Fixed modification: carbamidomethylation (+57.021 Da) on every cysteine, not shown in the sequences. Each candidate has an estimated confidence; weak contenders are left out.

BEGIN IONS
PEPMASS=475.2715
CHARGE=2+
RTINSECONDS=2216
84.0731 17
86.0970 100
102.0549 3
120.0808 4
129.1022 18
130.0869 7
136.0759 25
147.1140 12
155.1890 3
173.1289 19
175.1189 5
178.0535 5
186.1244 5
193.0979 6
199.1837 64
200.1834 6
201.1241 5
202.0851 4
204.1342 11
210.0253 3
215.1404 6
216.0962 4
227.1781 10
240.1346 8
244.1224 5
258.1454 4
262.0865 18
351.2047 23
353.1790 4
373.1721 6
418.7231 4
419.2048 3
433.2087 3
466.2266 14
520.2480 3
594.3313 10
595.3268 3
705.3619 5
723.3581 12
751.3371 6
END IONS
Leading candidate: LIEKDFGK
ID confidence: 0.99
Chemical formula: C44H72N10O13; Mass error: +0.4 ppm; Cleavages seen: 7 of 7; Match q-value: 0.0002; Organism: Streptococcus pneumoniae; Measured neutral mass: 948.528 Da
Ions assigned: 86.0970 imm L/I; 102.0549 imm E; 120.0808 imm F; 129.1022 y1-H2O; 130.0869 y1-NH3; 147.1140 y1; 186.1244 y2-H2O; 199.1837 a2; 204.1342 y2; 227.1781 b2; 240.1346 int. EK-H2O; 258.1454 int. EK; 351.2047 y3; 353.1790 y6-H2O++; 373.1721 int. EKD; 418.7231 y7++; 466.2266 y4; 594.3313 y5; 705.3619 y6-H2O; 723.3581 y6

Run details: Origin (species): Streptococcus pneumoniae TIGR4. Proteolytic enzyme: trypsin. Note that the instrument was Q Exactive HF.